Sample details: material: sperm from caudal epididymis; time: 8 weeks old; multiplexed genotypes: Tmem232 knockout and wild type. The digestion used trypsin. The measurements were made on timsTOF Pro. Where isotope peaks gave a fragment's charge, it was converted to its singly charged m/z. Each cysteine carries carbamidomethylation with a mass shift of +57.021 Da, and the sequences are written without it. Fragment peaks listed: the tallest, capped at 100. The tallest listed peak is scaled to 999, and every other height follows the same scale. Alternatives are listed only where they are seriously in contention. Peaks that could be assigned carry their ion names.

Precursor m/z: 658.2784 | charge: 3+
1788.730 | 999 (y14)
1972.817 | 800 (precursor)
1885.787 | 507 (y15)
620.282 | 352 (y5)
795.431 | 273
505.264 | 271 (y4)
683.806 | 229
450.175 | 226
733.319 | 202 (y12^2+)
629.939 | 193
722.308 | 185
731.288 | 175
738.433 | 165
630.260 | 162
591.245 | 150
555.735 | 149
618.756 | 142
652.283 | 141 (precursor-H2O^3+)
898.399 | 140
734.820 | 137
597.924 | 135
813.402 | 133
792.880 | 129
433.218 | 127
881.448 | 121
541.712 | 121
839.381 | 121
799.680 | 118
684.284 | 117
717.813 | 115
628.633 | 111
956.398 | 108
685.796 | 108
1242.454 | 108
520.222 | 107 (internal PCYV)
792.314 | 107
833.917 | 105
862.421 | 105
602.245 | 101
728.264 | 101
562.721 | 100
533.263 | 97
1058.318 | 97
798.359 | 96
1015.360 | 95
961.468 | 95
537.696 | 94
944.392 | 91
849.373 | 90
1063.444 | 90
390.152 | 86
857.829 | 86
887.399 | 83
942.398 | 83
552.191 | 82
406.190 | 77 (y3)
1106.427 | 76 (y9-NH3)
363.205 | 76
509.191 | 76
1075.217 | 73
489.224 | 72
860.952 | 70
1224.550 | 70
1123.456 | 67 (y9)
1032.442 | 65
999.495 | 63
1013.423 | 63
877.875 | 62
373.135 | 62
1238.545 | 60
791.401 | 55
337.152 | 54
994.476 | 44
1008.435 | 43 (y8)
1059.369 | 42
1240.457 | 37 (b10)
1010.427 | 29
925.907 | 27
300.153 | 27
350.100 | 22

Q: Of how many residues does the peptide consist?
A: The peptide is 16 residues long.

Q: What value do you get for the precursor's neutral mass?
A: 1971.813 Da, obtained as 3 × (m/z − 1.00728).

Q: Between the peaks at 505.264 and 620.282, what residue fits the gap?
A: Observed difference: 115.018. Matching residue: aspartate (D). Residue mass: 115.027.

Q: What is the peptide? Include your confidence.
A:
1) SPCYVDKDCDLDVACR (0.99)

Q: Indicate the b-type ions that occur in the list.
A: b10.

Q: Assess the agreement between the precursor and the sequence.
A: The computed m/z is 658.2781; the error is therefore +0.4 ppm.

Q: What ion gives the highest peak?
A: m/z 1788.730 is labelled y14, which refers to the last 14 residues (CYVDKDCDLDVACR), charge 1+.

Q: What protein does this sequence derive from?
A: Aldehyde dehydrogenase, dimeric NADP-preferring (Aldh3a1, P47739), residues 215 to 230.